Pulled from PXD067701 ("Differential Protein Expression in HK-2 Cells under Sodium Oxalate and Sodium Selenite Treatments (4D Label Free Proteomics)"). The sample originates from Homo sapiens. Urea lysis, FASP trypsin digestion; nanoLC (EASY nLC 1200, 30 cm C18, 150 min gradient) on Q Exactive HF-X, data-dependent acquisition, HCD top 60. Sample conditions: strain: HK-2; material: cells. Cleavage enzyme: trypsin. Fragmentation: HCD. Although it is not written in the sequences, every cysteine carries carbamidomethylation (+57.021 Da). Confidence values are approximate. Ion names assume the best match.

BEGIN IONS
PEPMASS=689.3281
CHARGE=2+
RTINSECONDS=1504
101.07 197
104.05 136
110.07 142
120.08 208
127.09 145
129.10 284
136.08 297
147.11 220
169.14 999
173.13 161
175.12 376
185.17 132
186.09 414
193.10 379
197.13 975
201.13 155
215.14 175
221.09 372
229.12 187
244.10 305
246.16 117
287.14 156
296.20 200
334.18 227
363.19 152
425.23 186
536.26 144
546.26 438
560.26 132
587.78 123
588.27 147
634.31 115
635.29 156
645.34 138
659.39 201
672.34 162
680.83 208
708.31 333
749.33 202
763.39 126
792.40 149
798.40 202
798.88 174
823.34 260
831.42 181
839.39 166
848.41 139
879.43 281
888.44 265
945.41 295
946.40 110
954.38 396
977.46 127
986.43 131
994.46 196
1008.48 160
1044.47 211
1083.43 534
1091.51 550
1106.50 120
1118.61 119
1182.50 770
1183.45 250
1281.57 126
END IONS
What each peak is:
| m/z | ion |
|---|---|
| 175.12 | y_1 |
| 363.19 | y_3 |
| 792.40 | y_7 |
| 879.43 | y_8 |
| 994.46 | y_9 |
| 1091.51 | y_10 |
| 546.26 | y_10²⁺ |
| 186.09 | b_2 |
| 287.14 | b_3 |
| 587.78 | y_11-H2O²⁺ |
| 588.27 | y_11-NH3²⁺ |
| 104.05 | imm M |
Ranked matches:
- ANTPDSGCVLGMR (confidence 0.99)
PTMs: only the fixed ones | Explained intensity: 20% | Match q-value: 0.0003 | Protein match: ATP-dependent 6-phosphofructokinase, muscle type (PFKM, P08237) | Species: Homo sapiens | Neutral mass: 1376.642 Da | Specificity: one end was not made by the enzyme | Stretches of unproven order: A1-N2, G7-L10, G11-M12